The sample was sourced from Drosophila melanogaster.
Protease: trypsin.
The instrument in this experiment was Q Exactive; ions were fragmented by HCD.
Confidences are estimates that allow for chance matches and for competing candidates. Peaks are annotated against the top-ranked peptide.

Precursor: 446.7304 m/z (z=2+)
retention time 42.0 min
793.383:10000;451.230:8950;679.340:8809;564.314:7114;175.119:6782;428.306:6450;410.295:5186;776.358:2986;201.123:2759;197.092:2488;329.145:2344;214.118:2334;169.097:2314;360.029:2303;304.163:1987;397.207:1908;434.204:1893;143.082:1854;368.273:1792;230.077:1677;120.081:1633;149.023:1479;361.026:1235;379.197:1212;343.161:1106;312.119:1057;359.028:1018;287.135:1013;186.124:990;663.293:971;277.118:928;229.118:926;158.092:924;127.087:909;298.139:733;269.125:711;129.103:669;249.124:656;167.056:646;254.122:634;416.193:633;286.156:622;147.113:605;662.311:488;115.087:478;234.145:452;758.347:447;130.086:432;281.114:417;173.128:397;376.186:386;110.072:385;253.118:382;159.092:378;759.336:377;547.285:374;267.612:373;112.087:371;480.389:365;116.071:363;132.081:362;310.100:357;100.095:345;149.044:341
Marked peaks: 175.119 is y1; 304.163 is y2; 451.230 is y3; 564.314 is y4; 679.340 is y5; 793.383 is y6; 214.118 is b2; 329.145 is b3; 158.092 is y1-NH3; 287.135 is y2-NH3; 434.204 is y3-NH3; 547.285 is y4-NH3; 662.311 is y5-NH3; 776.358 is y6-NH3; 197.092 is b2-NH3; 312.119 is b3-NH3; 186.124 is a2; 201.123 is internal-DI-CO; 229.118 is internal-DI; 230.077 is internal-ND; 249.124 is internal-FE-CO; 277.118 is internal-FE; 343.161 is internal-NDI; 376.186 is internal-DIF; 112.087 is imm R-NH3; 120.081 is imm F
Match: VNDIFER
Est. probability: 0.99
Modified residues: none; Chemical formula: C39H61N11O13; Bond coverage: 6 of 6; Measured neutral mass: 891.446 Da; Residues the ladder does not order: none